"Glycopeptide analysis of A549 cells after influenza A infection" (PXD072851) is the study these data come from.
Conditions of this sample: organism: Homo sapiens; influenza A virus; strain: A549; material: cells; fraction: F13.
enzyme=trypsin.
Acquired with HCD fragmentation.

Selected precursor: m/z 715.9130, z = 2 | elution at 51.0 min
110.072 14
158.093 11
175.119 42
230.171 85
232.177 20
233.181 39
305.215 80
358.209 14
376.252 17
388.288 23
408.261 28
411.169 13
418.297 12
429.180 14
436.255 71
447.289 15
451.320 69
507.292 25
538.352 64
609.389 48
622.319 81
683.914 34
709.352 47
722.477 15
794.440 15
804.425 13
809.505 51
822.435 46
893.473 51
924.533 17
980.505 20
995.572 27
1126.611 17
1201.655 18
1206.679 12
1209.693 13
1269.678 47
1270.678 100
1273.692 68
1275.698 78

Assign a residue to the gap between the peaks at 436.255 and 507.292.
Observed difference: 71.037. Matching residue: alanine (A). Residue mass: 71.037.

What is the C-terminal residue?
Lysine, K.

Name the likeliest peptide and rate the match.
[TMTpro]-MADSLASK[TMTpro], 0.99

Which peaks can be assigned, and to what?
| m/z | ion |
|---|---|
| 622.319 | b3 |
| 305.215 | whole tag |
| 436.255 | b1 |
| 451.320 | y1 |
| 538.352 | y2 |
| 893.473 | b6 |
| 809.505 | y5 |
| 609.389 | y3 |
| 709.352 | b4 |
| 822.435 | b5 |
| 408.261 | a1 |
| 995.572 | y7 |
| 507.292 | b2 |
| 980.505 | b7 |
| 924.533 | y6 |
| 794.440 | a5 |
| 722.477 | y4 |
| 804.425 | b5-H2O |